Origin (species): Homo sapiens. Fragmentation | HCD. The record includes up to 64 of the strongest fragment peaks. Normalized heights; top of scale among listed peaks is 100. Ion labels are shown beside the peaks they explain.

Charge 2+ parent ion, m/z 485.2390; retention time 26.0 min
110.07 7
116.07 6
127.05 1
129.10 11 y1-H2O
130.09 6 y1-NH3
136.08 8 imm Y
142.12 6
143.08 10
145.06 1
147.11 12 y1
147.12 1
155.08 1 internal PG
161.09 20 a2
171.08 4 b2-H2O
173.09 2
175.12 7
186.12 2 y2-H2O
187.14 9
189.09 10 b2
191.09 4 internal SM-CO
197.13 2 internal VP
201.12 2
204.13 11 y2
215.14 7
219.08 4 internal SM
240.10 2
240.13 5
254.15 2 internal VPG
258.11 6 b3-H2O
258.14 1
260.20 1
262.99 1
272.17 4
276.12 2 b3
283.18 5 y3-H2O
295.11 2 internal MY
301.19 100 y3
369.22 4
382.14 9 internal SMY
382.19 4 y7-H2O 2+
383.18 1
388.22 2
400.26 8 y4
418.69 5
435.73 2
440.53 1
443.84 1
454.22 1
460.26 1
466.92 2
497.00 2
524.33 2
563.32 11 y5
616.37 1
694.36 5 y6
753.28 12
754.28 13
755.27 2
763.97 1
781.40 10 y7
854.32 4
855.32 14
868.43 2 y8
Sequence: TSSMYVPGK
Conf.: very high
Alternative assignments: n/a
Modified residues: none
Calculated monoisotopic mass: 968.4637 Da
Mass error: -0.3 ppm
Matched intensity: 64%
Protein's organism: Homo sapiens
Precursor neutral mass: 968.463 Da
Order not shown by the fragments: none